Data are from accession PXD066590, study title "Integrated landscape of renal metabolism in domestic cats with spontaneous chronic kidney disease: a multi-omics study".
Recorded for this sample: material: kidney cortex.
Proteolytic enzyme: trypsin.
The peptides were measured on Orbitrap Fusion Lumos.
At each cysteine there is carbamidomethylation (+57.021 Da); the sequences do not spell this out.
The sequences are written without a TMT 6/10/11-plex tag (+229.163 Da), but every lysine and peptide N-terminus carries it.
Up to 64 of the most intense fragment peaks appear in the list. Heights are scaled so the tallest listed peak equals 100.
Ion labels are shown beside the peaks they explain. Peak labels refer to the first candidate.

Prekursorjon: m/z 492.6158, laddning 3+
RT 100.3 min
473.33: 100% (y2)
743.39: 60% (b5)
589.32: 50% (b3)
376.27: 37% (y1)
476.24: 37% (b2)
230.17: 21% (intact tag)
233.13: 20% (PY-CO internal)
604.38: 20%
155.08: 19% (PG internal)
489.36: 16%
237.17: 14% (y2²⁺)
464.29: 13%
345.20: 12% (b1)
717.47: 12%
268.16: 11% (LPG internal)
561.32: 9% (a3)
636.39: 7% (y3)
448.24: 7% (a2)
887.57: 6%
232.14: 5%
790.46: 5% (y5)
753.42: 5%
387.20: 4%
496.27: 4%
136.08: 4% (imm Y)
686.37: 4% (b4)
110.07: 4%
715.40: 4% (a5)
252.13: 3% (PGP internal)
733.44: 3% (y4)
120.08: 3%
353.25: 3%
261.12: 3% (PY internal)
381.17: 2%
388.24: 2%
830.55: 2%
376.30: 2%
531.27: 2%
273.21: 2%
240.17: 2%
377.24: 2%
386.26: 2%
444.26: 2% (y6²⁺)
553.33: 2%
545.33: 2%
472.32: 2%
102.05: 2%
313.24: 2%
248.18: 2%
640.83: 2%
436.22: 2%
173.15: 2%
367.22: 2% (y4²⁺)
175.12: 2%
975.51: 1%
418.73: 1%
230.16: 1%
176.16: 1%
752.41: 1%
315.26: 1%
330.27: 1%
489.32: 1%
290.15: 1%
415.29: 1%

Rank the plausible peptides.
DMLPGPYPK 99%

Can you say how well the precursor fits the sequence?
Error in ppm: -0.3 (calculated m/z 492.6159).

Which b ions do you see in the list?
b1, b2, b3, b4 and b5.